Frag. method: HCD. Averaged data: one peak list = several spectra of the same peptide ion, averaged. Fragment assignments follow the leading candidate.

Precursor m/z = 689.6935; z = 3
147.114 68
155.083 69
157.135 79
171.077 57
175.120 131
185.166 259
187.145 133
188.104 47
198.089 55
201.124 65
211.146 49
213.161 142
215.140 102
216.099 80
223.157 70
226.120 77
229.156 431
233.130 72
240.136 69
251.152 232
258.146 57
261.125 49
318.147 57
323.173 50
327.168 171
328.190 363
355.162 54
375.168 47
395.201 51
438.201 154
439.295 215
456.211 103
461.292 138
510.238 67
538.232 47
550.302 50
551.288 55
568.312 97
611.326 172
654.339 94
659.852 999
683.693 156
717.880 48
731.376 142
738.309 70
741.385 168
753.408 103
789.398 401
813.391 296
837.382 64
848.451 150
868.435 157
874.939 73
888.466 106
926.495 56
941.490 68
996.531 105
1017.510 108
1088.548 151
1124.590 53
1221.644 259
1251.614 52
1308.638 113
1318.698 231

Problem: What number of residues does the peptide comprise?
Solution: It has 18 residues.

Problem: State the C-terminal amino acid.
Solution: Arginine (R)

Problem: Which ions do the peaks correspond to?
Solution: 175.12 (y1), 654.34 (y5), 753.41 (y6), 868.44 (y7), 996.53 (y8), 1124.59 (y9), 1221.64 (y10), 611.33 (y10++), 1318.70 (y11), 659.85 (y11++), 741.39 (y12++), 848.45 (y14++), 926.50 (y16++), 216.10 (b2), 198.09 (b2-H2O), 355.16 (b4-NH3), 456.21 (b5-NH3), 568.31 (b6-H2O), 731.38 (b7-H2O), 188.10 (a2), 683.69 (prec-H2O+++), 187.15 (int(TI-CO)), 201.12 (int(VT)), 215.14 (int(TI)), 226.12 (int(PQ)), 233.13 (int(YP-CO)), 240.14 (int(GVT-H2O)), 258.15 (int(GVT)), 261.13 (int(YP)), 323.17 (int(PPQ))

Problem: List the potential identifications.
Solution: {"QSGVTIYPPQKDVFNAFR": 0.99}

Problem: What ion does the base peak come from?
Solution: At m/z 659.852 the ion is y11++, which denotes the last 11 residues (PPQKDVFNAFR), charge 2+.

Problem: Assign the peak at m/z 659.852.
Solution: m/z: 659.852 | Ion: y11++ | Description: the last 11 residues (PPQKDVFNAFR), charge 2+

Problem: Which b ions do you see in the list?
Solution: b2.

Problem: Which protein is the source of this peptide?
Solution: Uracil-DNA glycosylase (ung, P12295), residues 32 to 49.